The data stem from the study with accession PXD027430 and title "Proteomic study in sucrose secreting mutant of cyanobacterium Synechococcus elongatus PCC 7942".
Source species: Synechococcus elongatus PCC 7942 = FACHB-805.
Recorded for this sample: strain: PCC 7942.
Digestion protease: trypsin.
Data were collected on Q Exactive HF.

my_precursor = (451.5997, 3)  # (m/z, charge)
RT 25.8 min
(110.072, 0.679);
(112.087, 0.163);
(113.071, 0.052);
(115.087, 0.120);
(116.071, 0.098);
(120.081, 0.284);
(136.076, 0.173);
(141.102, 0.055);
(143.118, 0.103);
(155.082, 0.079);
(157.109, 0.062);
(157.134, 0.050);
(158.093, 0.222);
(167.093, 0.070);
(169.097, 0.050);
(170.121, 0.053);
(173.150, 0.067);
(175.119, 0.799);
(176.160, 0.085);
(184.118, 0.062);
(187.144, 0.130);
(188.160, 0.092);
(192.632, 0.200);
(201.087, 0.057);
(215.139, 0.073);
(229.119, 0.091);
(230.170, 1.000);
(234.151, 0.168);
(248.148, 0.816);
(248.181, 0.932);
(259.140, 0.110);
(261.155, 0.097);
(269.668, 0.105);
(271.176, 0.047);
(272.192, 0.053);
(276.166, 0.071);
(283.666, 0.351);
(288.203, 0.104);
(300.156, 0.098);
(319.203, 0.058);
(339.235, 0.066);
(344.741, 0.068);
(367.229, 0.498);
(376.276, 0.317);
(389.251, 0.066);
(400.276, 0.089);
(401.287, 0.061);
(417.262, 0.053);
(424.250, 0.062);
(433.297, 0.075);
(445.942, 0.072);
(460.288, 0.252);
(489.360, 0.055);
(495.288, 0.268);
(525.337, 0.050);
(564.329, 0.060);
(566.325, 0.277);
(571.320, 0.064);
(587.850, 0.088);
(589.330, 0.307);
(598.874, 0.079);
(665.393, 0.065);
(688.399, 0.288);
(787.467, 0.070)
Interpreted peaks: y1 = 175.119 | y2 = 276.166 | y3 = 389.251 | y4 = 460.288 | y5 = 589.330 | y6 = 688.399 | y7 = 787.467 | b1 = 367.229 | b1^2 = 184.118 | b2 = 495.288 | b2^2 = 248.148 | b3 = 566.325 | b3^2 = 283.666 | b4 = 665.393 | y1-H2O = 157.109 | y1-NH3 = 158.093 | y2-NH3 = 259.140 | y5-H2O = 571.320 | a1 = 339.235 | int(LT-CO) = 187.144 | int(EA) = 201.087 | int(LT) = 215.139 | int(VE) = 229.119 | int(VEA) = 300.156 | imm H = 110.072 | imm R-NH3 = 112.087 | whole tag = 230.170
Peptide: (+229.16)-HQAVVEALTR, 0.99
Modified residues: a TMT 6/10/11-plex tag on the N-terminus
Mass error: -0.2 ppm
Backbone bonds with an ion: 9 of 9
Taxon: Synechococcus elongatus